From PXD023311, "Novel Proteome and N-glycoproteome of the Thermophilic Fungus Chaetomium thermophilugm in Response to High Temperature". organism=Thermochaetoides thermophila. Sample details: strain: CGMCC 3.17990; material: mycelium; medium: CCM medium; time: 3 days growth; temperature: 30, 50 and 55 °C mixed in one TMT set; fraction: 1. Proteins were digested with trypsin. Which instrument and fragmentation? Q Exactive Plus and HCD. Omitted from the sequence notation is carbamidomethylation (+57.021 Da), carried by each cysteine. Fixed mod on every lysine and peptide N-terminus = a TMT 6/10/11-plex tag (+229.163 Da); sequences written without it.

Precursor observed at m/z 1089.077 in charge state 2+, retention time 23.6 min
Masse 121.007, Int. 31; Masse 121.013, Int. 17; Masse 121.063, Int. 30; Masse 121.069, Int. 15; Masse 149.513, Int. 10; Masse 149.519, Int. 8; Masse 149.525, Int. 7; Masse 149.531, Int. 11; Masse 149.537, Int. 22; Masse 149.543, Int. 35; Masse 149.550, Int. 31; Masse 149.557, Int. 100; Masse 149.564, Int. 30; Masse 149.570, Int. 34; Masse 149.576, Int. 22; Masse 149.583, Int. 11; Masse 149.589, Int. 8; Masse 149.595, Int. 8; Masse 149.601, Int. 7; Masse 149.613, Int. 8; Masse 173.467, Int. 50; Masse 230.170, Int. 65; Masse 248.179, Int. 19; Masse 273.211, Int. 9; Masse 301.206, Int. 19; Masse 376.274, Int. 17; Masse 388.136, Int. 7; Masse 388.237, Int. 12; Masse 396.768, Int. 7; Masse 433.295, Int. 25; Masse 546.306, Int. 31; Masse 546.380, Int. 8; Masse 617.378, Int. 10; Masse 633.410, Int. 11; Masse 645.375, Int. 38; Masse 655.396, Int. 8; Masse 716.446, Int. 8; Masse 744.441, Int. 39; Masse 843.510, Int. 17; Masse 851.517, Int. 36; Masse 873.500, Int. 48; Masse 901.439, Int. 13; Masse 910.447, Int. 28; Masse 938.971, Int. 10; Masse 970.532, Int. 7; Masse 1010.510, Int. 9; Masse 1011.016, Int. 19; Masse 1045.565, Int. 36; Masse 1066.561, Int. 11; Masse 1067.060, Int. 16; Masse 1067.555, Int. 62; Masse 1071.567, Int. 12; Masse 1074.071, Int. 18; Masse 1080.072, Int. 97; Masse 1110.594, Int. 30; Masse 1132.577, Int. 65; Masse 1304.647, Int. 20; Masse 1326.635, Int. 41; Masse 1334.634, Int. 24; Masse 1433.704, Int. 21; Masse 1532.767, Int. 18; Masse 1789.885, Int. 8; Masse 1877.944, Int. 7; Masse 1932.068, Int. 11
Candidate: ASGTVVVSDSGDFASIGK plus a sodium ion in place of a proton (+21.982 Da), site not determined
Conf.: 90%
Protein match: Transaldolase (CTHT_0013420, G0S1F6)
Protein's organism: Chaetomium thermophilum
Measured neutral mass: 2176.139 Da
Fragment assignments: 230.170 -> tag ion | 273.211 -> a1 | 301.206 -> b1 | 376.274 -> y1 | 388.237 -> b2 | 433.295 -> y2 | 546.306 -> b4 | 546.380 -> y3 | 617.378 -> a5 | 633.410 -> y4 | 645.375 -> b5 | 716.446 -> a6 | 744.441 -> b6 | 843.510 -> b7 | 851.517 -> y6 | 938.971 -> y17²⁺ | 1045.565 -> b9 | 1080.072 -> precursor-H2O²⁺ | 1132.577 -> y9 | 1326.635 -> b12 | 1334.634 -> y11 | 1433.704 -> y12 | 1532.767 -> y13